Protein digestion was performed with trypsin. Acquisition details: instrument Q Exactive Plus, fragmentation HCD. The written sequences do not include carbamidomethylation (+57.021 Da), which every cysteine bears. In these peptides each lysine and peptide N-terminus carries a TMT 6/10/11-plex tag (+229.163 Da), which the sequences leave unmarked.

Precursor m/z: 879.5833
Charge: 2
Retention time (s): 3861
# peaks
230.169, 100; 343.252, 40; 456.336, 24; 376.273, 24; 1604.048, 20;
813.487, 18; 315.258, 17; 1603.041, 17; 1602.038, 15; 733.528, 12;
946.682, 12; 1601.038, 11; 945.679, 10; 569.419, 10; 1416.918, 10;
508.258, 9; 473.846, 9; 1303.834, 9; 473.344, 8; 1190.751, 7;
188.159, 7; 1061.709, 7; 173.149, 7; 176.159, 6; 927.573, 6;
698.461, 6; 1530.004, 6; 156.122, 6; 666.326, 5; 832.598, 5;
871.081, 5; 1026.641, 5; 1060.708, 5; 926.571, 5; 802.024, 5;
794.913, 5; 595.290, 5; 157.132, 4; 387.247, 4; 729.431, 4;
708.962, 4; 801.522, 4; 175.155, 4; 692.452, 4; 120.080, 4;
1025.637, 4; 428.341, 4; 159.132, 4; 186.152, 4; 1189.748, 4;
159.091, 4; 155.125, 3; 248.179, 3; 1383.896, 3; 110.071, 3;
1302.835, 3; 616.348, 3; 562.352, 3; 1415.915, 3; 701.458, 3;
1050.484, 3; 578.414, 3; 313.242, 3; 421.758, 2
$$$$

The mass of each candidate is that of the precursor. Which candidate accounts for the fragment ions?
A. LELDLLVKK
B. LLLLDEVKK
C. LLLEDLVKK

Pick C, LLLEDLVKK.

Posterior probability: 99%
Fragment matches: whole tag = 230.169; a1 = 315.258; b1 = 343.252; y1 = 376.273; a2 = 428.341; b2 = 456.336; y4^2+ = 473.344; y4^2+ iso1 = 473.846; b3 = 569.419; b4 = 698.461; y2 = 733.528; b5 = 813.487; y3 = 832.598; b6 = 926.571; y4 = 945.679; b7 = 1025.637; b7 iso1 = 1026.641; y5 = 1060.708; y6 = 1189.748; y7 = 1302.835; y8 = 1415.915